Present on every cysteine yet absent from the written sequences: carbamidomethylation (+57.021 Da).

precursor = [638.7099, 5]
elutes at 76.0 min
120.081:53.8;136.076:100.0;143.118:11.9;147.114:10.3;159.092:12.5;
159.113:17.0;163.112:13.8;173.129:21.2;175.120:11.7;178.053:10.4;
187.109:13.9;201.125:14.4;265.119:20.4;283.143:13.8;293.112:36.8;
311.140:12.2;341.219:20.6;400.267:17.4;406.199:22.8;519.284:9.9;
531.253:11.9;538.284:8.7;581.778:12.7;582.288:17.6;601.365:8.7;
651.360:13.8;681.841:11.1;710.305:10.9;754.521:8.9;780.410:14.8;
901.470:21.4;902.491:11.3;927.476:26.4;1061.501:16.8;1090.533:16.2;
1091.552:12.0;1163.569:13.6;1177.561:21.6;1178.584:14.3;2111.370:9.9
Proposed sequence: NYIYSM(ox)DENLEFHIKVSYFEIYLDK
Est. probability: 0.90
Modified residues: oxidation on M6
Formula: C149H213N31O45S
Calculated mass: 3188.5053 Da
Precursor error: +2.5 ppm
Share of listed intensity explained: 39%
Cleavages seen: 8 of 24
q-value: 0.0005
Organism: Homo sapiens
Measured neutral mass: 3188.513 Da
Residues whose order the peaks leave open: N1-E11, F12-V16, Y22-D24
Peak identities:
ion	m/z
imm. Y	136.076
imm. F	120.081
y7	927.476
y9	1177.561
y14++	901.470
y8	1090.533
y6	780.410
y5	651.360
y1	147.114
y4	538.284

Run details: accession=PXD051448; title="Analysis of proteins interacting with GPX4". Origin (species): Homo sapiens. Sample conditions: strain: A375; material: cell lysate; genotype: empty vector; extract: anti-Flag immunoprecipitation. Digestion protease: trypsin. MS instrument: LTQ Orbitrap | fragmentation: HCD.